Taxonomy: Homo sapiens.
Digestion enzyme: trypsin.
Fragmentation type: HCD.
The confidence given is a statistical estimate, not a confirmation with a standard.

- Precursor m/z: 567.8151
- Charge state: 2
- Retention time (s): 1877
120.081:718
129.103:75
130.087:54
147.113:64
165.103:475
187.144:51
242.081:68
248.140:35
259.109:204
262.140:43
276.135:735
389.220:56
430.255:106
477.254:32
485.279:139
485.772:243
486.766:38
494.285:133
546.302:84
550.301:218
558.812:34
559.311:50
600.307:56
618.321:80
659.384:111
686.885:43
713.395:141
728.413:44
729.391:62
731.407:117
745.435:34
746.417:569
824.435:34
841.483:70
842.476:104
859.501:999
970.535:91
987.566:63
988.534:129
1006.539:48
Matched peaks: y1 = 147.113, y2 = 262.140, y4 = 546.302, y5 = 659.384, y6 = 746.417, y7 = 859.501, y7²⁺ = 430.255, y8 = 987.566, y8²⁺ = 494.285, b2 = 276.135, b3 = 389.220, b6 = 745.435, y1-H2O = 129.103, y1-NH3 = 130.087, y6-NH3 = 729.391, y7-NH3 = 842.476, y8-NH3 = 970.535, y8-H2O²⁺ = 485.279, y8-NH3²⁺ = 485.772, b2-NH3 = 259.109, b6-NH3 = 728.413, a2 = 248.140, p-H2O²⁺ = 558.812, p-NH3²⁺ = 559.311, immonium F = 120.081
Peptide matches:
  FQLSLRQDK, confident, 99%
PTMs: none | Molecular formula: C50H83N15O15 | Matched intensity: 75% | Protein's organism: Homo sapiens | Observed mass: 1133.616 Da | Residues the ladder does not order: none